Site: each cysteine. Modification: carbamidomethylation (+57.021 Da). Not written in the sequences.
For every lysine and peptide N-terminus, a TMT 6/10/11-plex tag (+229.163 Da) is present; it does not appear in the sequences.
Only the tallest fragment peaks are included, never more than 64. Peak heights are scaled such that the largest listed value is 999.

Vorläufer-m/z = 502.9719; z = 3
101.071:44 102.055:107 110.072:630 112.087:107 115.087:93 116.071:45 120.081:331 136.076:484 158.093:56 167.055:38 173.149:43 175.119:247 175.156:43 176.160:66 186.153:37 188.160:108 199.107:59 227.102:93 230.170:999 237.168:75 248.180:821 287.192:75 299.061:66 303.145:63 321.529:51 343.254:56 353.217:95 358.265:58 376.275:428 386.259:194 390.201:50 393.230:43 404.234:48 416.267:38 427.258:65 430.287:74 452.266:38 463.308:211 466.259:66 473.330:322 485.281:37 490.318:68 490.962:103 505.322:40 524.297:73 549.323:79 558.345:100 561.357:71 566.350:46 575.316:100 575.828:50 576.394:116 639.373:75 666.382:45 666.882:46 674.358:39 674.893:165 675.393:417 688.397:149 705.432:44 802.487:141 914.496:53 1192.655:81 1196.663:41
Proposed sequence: GVYRPELSK (near certain)
Elemental formula: C63[13C]8H117N15[15N]2O18
Intensity explained: 39%
Bonds covered: 8 of 8
Measured neutral mass: 1505.894 Da
Stretches of unproven order: none
Fragment matches: y1 376.28; y2 463.31; y3 576.39; b1 287.19; b2 386.26; b3 549.32; b4 705.43; b4^2+ 353.22; b5 802.49; b6^2+ 466.26; b4-NH3 688.40; b5-NH3^2+ 393.23; b6-NH3 914.50; a2 358.27; imm(E) 102.06; imm(R-NH3) 112.09; imm(Y) 136.08; whole tag 230.17

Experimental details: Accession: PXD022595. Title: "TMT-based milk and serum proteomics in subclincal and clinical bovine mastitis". The biological source of the sample is Bos taurus. Conditions of this sample: material: serum. Digestion enzyme: trypsin. Instrument = Q Exactive.